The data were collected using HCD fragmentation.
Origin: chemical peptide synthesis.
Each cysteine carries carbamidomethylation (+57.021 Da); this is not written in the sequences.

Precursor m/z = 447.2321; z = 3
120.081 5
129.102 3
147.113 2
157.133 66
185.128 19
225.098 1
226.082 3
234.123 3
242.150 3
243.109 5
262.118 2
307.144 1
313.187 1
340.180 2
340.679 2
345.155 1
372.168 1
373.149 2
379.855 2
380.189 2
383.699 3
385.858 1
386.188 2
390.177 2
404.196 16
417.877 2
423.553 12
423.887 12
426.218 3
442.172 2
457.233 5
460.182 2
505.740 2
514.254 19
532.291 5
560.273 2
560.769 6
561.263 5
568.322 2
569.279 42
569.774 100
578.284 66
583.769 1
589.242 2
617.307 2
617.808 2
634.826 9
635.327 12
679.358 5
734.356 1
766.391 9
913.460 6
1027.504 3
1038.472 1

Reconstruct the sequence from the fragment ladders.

Precursor (3+) at m/z 447.2321: neutral mass 1338.674 Da.

Reading the y ions from the C-terminus, with water plus a proton (19.018) as the start:
y1 147.113: +128.095 = K
y2 307.144: +160.031 = C(+57.02)
y3 404.196: +97.052 = P
y4 532.291: +128.095 = K
y5 679.358: +147.067 = F
y6 766.391: +87.033 = S
y7 913.460: +147.069 = F
y8 1027.504: +114.044 = N
Taking the last y ion from MH+ leaves 312.18 = unidentified residues

b ladder as read from the N-terminus, with a proton (1.007) as the base:
b2 185.128: +184.121 = tentatively A + L/I, order unknown
b3 313.187: +128.059 = Q

From these steps alone: [gap 184.121]QNFSFKPCK.

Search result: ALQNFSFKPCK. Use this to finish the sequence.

184.121 = AL (calculated 184.121)
Calculated mass 1338.675 Da; observed 1338.674 Da.

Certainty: high, 99%
Assignments: imm F = 120.081 | y1-H2O = 129.102 | y1 = 147.113 | a2 = 157.133 | b2 = 185.128 | int. NF-CO = 234.123 | int. LQ = 242.150 | int. QN = 243.109 | int. NF = 262.118 | y2 = 307.144 | b3 = 313.187 | y5²⁺ = 340.180 | y6²⁺ = 383.699 | y9³⁺ = 385.858 | y3-H2O = 386.188 | int. QNF = 390.177 | y3 = 404.196 | y10³⁺ = 423.553 | y10³⁺ isotope = 423.887 | y7²⁺ = 457.233 | y8-NH3²⁺ = 505.740 | y8²⁺ = 514.254 | y4 = 532.291 | y9-H2O²⁺ = 569.279 | y9-NH3²⁺ = 569.774 | y9²⁺ = 578.284 | y10²⁺ = 634.826 | y10²⁺ isotope = 635.327 | y5 = 679.358 | y6 = 766.391 | y7 = 913.460 | y8 = 1027.504